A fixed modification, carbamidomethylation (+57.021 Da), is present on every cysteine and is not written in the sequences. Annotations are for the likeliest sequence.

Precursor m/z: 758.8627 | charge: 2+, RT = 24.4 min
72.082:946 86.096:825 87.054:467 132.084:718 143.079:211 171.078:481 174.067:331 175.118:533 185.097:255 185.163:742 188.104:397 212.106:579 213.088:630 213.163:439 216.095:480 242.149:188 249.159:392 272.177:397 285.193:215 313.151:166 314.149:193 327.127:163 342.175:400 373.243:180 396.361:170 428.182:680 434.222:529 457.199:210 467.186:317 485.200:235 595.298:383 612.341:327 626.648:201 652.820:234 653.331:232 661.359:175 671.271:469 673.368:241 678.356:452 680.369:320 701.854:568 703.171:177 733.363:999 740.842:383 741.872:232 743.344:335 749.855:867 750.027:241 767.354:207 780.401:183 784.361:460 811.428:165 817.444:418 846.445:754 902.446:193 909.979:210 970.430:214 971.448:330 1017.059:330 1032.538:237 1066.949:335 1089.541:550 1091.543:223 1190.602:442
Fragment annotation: imm. L/I (86.096); imm. N (87.054); y1 (175.118); b2 (213.088); int. LGA (242.149); int. PNT (313.151); b3 (327.127); b4 (428.182); y4 (434.222); b5-H2O (467.186); b5 (485.200); y12++ (652.820); b6 (671.271); y7 (733.363); precursor-H2O++ (749.855); b7 (784.361); y8 (846.445); b9 (970.430); y9 (1032.538); y10 (1089.541); y11 (1190.602)
Candidates:
1. DPNTGWIGELGAMR 0.99
Precursor mass error: -2.1 ppm
Explained intensity: 41%
Cleavages seen: 9 of 13
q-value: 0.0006
Protein match: L-amino-acid oxidase (IL4I1, A0A5F5PJ15)
Protein positions: 125-138

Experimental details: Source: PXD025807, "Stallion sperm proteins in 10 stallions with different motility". The analysed material came from Equus caballus. Sample conditions: material: spermatozoa; method: reversed-phase UHPLC, positive ESI, Q-TOF, auto MS/MS, label-free. Digestion protease: trypsin. Fragmentation type: CID.